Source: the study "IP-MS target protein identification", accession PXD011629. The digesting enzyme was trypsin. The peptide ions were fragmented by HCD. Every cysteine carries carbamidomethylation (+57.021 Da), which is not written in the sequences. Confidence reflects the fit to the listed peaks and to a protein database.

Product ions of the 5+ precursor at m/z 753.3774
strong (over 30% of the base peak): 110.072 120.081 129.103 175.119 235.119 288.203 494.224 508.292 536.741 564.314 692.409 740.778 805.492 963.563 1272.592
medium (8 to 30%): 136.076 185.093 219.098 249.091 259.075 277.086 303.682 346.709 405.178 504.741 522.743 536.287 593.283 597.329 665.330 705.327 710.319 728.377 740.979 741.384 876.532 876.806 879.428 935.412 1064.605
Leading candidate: M(+15.99)ESGKEASVHIQLEGRPSILEM(+15.99)DETSALKFEIR
Match probability: 90%
Elemental formula: C160H264N44O56S2 | Mass error: -2.6 ppm | From protein: Integrin alpha-4 (ITGA4, P13612)
Fragment assignments:
mz,ion
110.072,Imm-H
120.081,Imm-F
175.119,y1
185.093,internal-PS
249.091,a2
259.075,b2-H2O
277.086,b2
288.203,y2
346.709,y5++
536.741,b10++
564.314,y4
593.283,b11++
597.329,y10++
692.409,y5
805.492,y6
876.532,y7
935.412,b9
963.563,y8
1064.605,y9